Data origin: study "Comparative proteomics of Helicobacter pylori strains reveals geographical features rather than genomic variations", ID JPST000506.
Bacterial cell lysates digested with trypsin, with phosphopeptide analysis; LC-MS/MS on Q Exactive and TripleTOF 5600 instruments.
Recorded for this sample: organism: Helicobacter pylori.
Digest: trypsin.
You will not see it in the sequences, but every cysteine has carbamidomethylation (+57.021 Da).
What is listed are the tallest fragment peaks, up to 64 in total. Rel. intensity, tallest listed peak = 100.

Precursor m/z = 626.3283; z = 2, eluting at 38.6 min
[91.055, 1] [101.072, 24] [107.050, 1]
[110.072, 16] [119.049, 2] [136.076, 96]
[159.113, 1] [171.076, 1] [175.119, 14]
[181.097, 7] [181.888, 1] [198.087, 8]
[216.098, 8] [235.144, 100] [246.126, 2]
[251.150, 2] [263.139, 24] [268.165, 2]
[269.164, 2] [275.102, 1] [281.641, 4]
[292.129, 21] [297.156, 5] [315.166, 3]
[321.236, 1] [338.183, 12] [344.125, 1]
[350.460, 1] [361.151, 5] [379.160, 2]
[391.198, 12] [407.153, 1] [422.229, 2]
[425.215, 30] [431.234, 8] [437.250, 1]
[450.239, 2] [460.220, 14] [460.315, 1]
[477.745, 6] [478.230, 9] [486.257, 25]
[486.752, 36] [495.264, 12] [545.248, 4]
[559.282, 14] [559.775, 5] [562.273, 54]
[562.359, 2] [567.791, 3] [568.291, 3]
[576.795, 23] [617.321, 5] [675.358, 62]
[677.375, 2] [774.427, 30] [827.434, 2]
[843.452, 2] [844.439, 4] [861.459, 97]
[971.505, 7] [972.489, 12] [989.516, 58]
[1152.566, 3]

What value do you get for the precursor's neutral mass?
Evaluating 2 × (m/z − 1.00728) gives 1250.642 Da.

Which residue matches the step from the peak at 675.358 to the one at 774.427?
Observed difference: 99.069. Matching residue: valine (V). Residue mass: 99.068.

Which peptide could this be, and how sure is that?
{"VYQSVLHSYR": "confident"}

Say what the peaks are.
immonium Q (101.072), immonium H (110.072), immonium Y (136.076), y1 (175.119), int QS-18 (198.087), int QS (216.098), a2 (235.144), int LH (251.150), b2 (263.139), int YQ (292.129), int QSV-18 (297.156), int QSV (315.166), y2 (338.183), int YQS-18 (361.151), int YQS (379.160), b3 (391.198), y7-18(2+) (422.229), y3 (425.215), y7(2+) (431.234), int SVLH (437.250), b4-18 (460.220), b4 (478.230), y8-18(2+) (486.257), y8-17(2+) (486.752), y8(2+) (495.264), y4-17 (545.248), y4 (562.273), y9-18(2+) (567.791), y9-18(2+) iso1 (568.291), y9(2+) (576.795), prec-18(2+) (617.321), y5 (675.358), y6 (774.427), b7 (827.434), y7-18 (843.452), y7-17 (844.439), y7 (861.459), y8-18 (971.505), y8-17 (972.489), y8 (989.516)

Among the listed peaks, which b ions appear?
b2, b3, b4 and b7.

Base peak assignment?
At m/z 235.144 the ion is a2, which denotes the first 2 residues (VY), charge 1+, minus CO.

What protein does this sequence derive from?
Threonine--tRNA ligase (thrS, A0AB36KFK4, Helicobacter pylori), residues 316 to 325.